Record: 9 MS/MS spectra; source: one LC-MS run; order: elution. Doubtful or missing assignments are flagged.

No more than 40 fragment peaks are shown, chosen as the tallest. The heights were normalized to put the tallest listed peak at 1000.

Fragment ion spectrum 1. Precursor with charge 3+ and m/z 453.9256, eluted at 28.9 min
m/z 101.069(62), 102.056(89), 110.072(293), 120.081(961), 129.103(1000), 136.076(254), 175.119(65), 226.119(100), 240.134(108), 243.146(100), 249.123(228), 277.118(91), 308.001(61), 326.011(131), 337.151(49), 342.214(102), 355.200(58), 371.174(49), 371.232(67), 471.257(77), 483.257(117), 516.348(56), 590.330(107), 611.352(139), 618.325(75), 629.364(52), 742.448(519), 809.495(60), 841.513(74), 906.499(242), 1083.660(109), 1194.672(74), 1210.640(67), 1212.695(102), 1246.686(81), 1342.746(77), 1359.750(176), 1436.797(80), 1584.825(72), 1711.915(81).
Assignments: 101.069 [Q immonium] | 102.056 [E immonium] | 120.081 [F immonium] | 249.123 [a2] | 277.118 [b2] | 342.214 [NKV internal] | 355.200 [PEK internal] | 371.232 [y3-17] | 471.257 [ENKV internal] | 483.257 [PEKQ internal] | 516.348 [y4] | 590.330 [a5] | 611.352 [PEKQK internal] | 618.325 [b5] | 742.448 [y6] | 841.513 [y7] | 1083.660 [y9] | 1194.672 [y10-18] | 1212.695 [y10]
Likeliest peptide: FENKVPEKQKL (confidence 95%)
Mods: none
Molecular formula: C62H102N16O18
Explained intensity: 49%

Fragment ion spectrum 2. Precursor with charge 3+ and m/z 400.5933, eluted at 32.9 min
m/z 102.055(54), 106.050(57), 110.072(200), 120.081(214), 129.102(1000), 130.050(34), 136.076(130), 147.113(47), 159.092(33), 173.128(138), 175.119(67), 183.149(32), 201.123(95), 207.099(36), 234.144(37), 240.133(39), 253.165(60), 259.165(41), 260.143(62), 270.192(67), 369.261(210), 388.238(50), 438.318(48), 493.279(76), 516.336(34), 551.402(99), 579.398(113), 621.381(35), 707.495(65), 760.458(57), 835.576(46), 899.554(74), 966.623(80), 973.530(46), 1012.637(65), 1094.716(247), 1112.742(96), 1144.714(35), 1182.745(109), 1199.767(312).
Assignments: 106.050 [y1] | 234.144 [y2] | 253.165 [b2-17] | 270.192 [b2] | 369.261 [b3] | 388.238 [KKM internal] | 493.279 [y4] | 516.336 [KKMK internal] | 551.402 [a5] | 579.398 [b5] | 621.381 [y5] | 707.495 [b6] | 835.576 [b7] | 966.623 [b8] | 1094.716 [b9] | 1199.767 [p]
Likeliest peptide: IRVPLKKMKS (confidence 98%)
Mods: none
Molecular formula: C54H102N16O12S
Explained intensity: 37%

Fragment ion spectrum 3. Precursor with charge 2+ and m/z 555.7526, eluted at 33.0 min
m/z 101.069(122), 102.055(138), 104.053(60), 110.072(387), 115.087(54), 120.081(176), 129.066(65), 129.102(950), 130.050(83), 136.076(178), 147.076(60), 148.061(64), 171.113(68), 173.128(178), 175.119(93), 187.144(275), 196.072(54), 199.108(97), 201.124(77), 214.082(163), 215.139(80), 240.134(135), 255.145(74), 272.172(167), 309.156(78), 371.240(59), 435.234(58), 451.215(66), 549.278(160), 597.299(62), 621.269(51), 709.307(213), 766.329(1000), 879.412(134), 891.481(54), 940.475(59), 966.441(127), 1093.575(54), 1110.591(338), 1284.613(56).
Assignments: 136.076 [Y immonium] | 175.119 [y1] | 214.082 [b3-18] | 255.145 [y2-17] | 272.172 [y2] | 435.234 [y3] | 549.278 [y4] | 709.307 [y5] | 766.329 [y6] | 879.412 [y7] | 966.441 [y8]
Likeliest peptide: GSSLGC(+57.02)NYPR (confidence 99%)
Mods: carbamidomethylation on C6
Molecular formula: C45H71N15O16S
Explained intensity: 37%

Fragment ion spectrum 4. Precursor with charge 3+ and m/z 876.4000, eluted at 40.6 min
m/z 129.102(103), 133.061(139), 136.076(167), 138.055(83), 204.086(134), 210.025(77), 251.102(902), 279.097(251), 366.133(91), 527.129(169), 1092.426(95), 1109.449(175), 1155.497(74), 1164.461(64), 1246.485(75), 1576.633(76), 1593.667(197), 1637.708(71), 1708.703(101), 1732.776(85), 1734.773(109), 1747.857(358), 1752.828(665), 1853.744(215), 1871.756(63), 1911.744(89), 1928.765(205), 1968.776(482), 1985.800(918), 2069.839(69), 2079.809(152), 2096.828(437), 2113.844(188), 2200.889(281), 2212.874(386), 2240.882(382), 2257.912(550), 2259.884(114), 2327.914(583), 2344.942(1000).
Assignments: none
Likeliest peptide: unassigned
Some peaks fit a peptide that may have been co-isolated: DYSGSQGGYDRYSGGNYRDNYDN/3 at m/z 875.02, with 133.061 [y1] | 279.097 [b2] | 1593.667 [y13] | 1708.703 [y14] | 1871.756 [y15] | 1985.800 [y17] | 2200.889 [y19] | 2257.912 [y20] | 2344.942 [y21]

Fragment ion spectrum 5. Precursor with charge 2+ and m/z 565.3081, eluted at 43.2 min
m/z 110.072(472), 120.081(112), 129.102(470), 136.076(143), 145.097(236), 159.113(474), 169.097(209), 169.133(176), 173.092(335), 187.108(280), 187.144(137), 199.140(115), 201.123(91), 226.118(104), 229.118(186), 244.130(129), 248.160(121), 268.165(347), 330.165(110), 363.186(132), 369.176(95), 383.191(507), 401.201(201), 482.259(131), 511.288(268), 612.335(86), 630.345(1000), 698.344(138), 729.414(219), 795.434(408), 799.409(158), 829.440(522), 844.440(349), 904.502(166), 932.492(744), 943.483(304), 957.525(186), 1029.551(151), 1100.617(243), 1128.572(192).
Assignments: 145.097 [a2] | 173.092 [b2] | 248.160 [y2] | 268.165 [b3-18] | 330.165 [TID internal] | 363.186 [y3] | 383.191 [b4-18] | 401.201 [b4] | 482.259 [b5-18] | 511.288 [PAVDK internal] | 612.335 [y6-18] | 630.345 [y6] | 729.414 [y7] | 844.440 [y8] | 957.525 [y9]
Likeliest peptide: ATIDVPAVDKT (confidence 99%)
Mods: none
Molecular formula: C49H84N12O18
Explained intensity: 40%

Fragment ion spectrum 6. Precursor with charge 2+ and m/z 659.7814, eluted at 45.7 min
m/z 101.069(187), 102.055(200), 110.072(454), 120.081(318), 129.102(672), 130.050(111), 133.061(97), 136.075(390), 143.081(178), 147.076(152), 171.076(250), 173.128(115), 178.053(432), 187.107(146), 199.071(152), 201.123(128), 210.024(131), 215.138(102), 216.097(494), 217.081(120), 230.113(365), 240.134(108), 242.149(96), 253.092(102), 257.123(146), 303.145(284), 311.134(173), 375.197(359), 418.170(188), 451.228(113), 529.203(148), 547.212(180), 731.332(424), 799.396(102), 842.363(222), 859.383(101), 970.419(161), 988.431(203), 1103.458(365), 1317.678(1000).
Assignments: 101.069 [Q immonium] | 102.055 [E immonium] | 110.072 [H immonium] | 120.081 [F immonium] | 199.071 [b2-17] | 216.097 [b2] | 303.145 [y2] | 418.170 [y3] | 529.203 [y4-18] | 547.212 [y4] | 731.332 [y6] | 842.363 [y7-17] | 859.383 [y7] | 970.419 [y8-18] | 988.431 [y8] | 1103.458 [y9]
Likeliest peptide: NTDEQALEDHF (confidence 99%)
Mods: none
Molecular formula: C55H79N15O23
Explained intensity: 42%

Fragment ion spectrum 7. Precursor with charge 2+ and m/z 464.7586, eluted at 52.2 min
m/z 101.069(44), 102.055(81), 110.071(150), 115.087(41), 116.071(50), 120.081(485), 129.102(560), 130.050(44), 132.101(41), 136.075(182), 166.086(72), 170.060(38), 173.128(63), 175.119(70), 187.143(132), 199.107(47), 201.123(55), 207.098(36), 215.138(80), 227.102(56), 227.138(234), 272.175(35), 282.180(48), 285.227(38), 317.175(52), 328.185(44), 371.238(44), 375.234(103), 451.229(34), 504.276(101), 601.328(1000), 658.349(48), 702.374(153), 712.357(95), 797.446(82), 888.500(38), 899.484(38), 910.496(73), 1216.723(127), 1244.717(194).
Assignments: 102.055 [E immonium] | 175.119 [y1] | 227.138 [b2] | 328.185 [b3] | 375.234 [y3] | 504.276 [y4] | 601.328 [y5] | 702.374 [y6] | 797.446 [y7-18]
Likeliest peptide: (+42.01)-ALTPELSR (confidence 95%)
Mods: acetylation on the N-terminus
Molecular formula: C40H69N11O14
Explained intensity: 38%

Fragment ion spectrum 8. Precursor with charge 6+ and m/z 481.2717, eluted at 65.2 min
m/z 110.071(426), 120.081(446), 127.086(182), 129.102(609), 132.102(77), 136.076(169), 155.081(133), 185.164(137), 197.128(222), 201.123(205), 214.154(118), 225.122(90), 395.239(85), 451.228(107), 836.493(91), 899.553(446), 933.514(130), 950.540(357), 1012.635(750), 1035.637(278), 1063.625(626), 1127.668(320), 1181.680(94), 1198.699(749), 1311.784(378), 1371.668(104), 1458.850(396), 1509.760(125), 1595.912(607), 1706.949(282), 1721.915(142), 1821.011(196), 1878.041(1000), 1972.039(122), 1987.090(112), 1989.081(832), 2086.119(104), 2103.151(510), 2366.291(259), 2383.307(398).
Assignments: none
Likeliest peptide: unidentified

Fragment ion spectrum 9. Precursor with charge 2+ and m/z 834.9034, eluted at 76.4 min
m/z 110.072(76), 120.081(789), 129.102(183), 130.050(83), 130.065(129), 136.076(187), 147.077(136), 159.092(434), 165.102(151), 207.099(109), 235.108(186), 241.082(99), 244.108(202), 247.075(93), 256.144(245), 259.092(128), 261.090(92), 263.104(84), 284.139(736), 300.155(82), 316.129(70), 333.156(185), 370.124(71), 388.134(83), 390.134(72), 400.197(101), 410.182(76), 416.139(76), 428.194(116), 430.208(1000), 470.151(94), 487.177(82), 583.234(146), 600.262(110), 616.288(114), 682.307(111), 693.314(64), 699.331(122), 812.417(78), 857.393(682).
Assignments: 130.050 [y1-17] | 147.077 [y1] | 159.092 [W immonium] | 300.155 [DAI internal] | 316.129 [y2-17] | 333.156 [y2] | 416.139 [NGED internal] | 428.194 [PGSW internal] | 430.208 [y3] | 616.288 [y4] | 682.307 [b7-17] | 699.331 [b7] | 812.417 [b8] | 857.393 [y7]
Likeliest peptide: IVNGEDAIPGSWPWQ (confidence 90%)
Mods: none
Molecular formula: C77H109N19O23
Explained intensity: 43%

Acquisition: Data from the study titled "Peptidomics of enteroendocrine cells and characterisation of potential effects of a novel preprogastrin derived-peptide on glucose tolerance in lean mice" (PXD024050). The biological material was derived from Mus musculus. Note that the peptides were measured with no protease digestion. The data come from Q Exactive.